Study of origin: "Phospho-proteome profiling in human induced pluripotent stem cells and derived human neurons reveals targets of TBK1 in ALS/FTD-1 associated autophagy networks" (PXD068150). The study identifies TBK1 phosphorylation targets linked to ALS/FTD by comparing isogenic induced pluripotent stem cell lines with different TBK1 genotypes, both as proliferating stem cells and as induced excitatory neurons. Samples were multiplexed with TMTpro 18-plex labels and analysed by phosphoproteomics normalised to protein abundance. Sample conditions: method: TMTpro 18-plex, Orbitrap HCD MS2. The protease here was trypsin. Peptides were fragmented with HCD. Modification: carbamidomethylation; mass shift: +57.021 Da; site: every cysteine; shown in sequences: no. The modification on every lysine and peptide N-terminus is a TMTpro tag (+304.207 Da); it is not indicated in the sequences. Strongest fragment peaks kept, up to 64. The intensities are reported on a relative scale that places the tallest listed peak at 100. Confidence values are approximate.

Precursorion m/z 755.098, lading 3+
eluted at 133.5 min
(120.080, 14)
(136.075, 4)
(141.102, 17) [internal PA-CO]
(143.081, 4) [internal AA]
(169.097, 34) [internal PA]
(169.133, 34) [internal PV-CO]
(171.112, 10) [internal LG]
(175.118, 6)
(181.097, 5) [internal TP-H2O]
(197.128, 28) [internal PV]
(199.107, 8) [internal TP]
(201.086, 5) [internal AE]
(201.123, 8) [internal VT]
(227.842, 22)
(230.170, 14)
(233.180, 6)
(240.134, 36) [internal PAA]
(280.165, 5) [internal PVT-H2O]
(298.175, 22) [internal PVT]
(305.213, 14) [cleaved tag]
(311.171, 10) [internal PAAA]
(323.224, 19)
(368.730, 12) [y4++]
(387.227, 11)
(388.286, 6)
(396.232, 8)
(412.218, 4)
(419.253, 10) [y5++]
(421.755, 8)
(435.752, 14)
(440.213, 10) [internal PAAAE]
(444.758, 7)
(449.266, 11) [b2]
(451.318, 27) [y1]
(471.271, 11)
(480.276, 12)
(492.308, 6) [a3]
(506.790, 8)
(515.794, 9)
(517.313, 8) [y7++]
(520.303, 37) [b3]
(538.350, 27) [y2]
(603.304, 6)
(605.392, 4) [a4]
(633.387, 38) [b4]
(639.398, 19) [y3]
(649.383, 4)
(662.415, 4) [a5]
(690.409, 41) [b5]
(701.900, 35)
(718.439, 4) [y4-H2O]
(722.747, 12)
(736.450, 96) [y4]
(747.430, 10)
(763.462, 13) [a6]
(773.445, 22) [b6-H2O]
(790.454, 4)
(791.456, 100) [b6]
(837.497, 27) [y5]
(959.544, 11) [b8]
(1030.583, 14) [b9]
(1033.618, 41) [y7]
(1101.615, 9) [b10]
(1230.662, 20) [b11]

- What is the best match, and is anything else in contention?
  GSALGTPAAAEPVTPTSK
Reliability: 99%